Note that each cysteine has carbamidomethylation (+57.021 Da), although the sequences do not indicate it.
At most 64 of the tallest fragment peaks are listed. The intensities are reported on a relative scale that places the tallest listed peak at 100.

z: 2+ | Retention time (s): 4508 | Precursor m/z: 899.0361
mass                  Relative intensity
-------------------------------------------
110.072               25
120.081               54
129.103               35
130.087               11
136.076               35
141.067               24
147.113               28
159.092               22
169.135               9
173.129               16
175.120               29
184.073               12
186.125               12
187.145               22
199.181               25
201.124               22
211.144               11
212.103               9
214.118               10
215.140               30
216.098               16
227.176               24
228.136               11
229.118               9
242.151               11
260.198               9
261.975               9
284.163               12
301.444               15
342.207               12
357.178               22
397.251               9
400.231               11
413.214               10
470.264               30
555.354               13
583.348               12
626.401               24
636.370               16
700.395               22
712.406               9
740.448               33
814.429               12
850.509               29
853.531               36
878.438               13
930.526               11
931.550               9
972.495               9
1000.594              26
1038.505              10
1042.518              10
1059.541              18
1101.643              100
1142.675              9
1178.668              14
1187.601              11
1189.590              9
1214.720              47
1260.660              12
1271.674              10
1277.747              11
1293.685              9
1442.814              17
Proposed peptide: LLQDLITFINPQLLR [0.99]
Formula: C84H141N21O22
Calculated monoisotopic mass: 1796.0560 Da
Error: +0.9 ppm
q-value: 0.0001
Species: Danio rerio
Neutral mass: 1796.058 Da
Order not fixed by the main ion series: Q3-D4, P11-L14
Assignments:
| m/z | ion |
|---|---|
| 120.081 | Imm-F |
| 175.120 | y1+ |
| 199.181 | a2+ |
| 227.176 | b2+ |
| 357.178 | internal LQD |
| 470.264 | b4+ |
| 555.354 | a5+ |
| 583.348 | b5+ |
| 626.401 | y5+ |
| 740.448 | y6+ |
| 853.531 | y7+ |
| 1000.594 | y8+ |
| 1101.643 | y9+ |
| 1214.720 | y10+ |

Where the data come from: The sample material stems from Danio rerio. Sample conditions: material: gastrointestinal tract. Proteins were proteolysed with trypsin. The spectra come from Q Exactive HF, and fragmentation was by HCD.